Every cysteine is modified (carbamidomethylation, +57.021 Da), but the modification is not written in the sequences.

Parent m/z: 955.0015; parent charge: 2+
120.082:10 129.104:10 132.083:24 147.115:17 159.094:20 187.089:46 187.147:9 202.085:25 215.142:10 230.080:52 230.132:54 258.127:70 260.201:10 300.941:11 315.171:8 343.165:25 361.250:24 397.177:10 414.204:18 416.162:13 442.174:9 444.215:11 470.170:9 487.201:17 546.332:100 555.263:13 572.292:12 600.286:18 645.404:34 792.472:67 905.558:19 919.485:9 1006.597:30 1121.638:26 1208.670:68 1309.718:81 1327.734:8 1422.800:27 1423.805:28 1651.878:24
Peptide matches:
#1 AWN[Deamidated]NLTSDTIFVGQTLK, 0.55
#2 AWNN[Deamidated]LTSDTIFVGQTLK, 0.40
The fragments leave the site open.
Measured neutral mass: 1907.988 Da
Annotated peaks for the first candidate:
- 546.332: y5
- 1309.718: y12
- 258.127: b2
- 1208.670: y11
- 792.472: y7
- 230.132: a2
- 230.080: N[Deamidated]N internal
- 645.404: y6
- 1423.805: y13 M+1
- 1422.800: y13
- 1121.638: y10
- 202.085: N[Deamidated]N-28 internal
- 343.165: N[Deamidated]NL internal
- 1651.878: y15
- 361.250: y3
- 159.094: W immonium
- 905.558: y8
- 600.286: b5
- 147.115: y1
- 487.201: b4
- 416.162: WN[Deamidated]N internal
- 572.292: a5
- 444.215: N[Deamidated]NLT internal
- 260.201: y2
- 129.104: y1-18
- 120.082: F immonium
- 215.142: LT internal
- 919.485: y16^2
- 187.147: LT-28 internal
- 470.170: b4-17

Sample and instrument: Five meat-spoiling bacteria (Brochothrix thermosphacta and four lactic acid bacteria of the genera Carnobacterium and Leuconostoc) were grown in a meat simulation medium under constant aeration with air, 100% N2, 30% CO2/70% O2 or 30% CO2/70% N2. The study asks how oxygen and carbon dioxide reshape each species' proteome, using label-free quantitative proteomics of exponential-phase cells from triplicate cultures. Conditions of this sample: material: bacterial cells; medium: meat simulation medium; time: exponential growth phase. Protease used: trypsin. Data were collected with HCD fragmentation on Q Exactive HF-X.